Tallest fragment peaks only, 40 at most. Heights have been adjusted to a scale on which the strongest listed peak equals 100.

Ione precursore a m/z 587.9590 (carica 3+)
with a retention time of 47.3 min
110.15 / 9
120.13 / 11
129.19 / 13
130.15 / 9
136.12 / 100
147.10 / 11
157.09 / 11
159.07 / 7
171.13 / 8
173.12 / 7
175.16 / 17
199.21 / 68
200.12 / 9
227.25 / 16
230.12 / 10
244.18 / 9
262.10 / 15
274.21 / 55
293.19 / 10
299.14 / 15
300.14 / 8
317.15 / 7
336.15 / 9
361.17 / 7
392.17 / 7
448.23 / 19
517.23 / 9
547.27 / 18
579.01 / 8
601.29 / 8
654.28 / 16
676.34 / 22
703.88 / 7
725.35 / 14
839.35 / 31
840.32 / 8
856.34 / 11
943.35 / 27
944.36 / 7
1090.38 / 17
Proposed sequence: LIESTQFSMAHQDVR
Confidence: 0.99
Modified residues: none; Monoisotopic mass: 1760.8516 Da; Error: +2.0 ppm; Observed mass: 1760.855 Da
Identified fragments:
  175.16 y1
  274.21 y2
  517.23 y4
  654.28 y5
  725.35 y6
  856.34 y7
  943.35 y8
  1090.38 y9
  703.88 y12 2+
  227.25 b2
  157.09 y1-H2O
  839.35 y7-NH3
  199.21 a2
  110.15 imm H
  120.13 imm F
  840.32 y7-NH3 isotope
  944.36 y8 isotope

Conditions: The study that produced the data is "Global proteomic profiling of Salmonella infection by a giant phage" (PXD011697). The sample derives from Salmonella phage SPN3US. Experimental condition: material: cells; medium: M9CA medium with glucose. The proteins underwent trypsin digestion. Instrument: Orbitrap Fusion Lumos. MS2 resolution: low (0.5 m/z tolerance).